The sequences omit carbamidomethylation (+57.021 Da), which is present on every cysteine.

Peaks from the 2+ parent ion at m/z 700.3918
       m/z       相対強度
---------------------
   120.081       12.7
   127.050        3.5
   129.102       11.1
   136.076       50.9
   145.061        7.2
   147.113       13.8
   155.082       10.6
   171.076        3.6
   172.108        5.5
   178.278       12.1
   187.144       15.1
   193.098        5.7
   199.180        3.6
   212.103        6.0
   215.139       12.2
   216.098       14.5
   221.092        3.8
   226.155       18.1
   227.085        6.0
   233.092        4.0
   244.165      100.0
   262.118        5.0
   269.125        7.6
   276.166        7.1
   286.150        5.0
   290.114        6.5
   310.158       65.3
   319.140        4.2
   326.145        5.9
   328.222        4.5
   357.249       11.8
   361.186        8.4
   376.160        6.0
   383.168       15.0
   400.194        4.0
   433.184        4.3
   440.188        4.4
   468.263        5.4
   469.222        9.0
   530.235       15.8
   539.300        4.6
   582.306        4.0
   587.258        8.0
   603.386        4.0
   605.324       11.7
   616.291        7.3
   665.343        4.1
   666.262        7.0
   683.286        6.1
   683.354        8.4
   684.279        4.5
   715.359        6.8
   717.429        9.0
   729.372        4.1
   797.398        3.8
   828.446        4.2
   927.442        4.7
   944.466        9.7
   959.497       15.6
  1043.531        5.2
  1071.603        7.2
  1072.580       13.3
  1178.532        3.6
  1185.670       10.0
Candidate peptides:
#1 SGALK[Biotin]NFVIPK 90%
Elemental formula: C65H106N16O16S | Monoisotopic mass: 1398.7693 Da | Precursor error: -0.2 ppm | Cleavages seen: 9 of 10 | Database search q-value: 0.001 | Protein: Nipped-B-like protein (Nipbl, Q6KCD5) | Protein positions: 944-954 | Precursor neutral mass: 1398.769 Da | Stretches of unproven order: S1-G2
Interpreted peaks:
120.081,Imm-F
127.050,b2-H2O
129.102,y1-H2O
145.061,b2
147.113,y1
216.098,b3
226.155,y2-H2O
244.165,y2
357.249,y3
361.186,int. NFV
539.300,int. ALK[Biotin]
582.306,int. LK[Biotin]N
603.386,y5
616.291,int. K[Biotin]NF
665.343,b5-H2O
683.354,b5
715.359,int. K[Biotin]NFV
717.429,y6
729.372,int. LK[Biotin]NF
797.398,b6
927.442,b7-NH3
944.466,b7
1043.531,b8
1071.603,y7

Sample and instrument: Sample from Mus musculus. Nuclei isolated, lysed in urea, trypsin digested, biotinylated peptides enriched with anti-biotin antibody (BioSITe), C18 desalted; nanoLC-MS/MS on Orbitrap Fusion Lumos, 95 min gradient, HCD. Proteins were proteolysed with trypsin. Fragmentation type: HCD.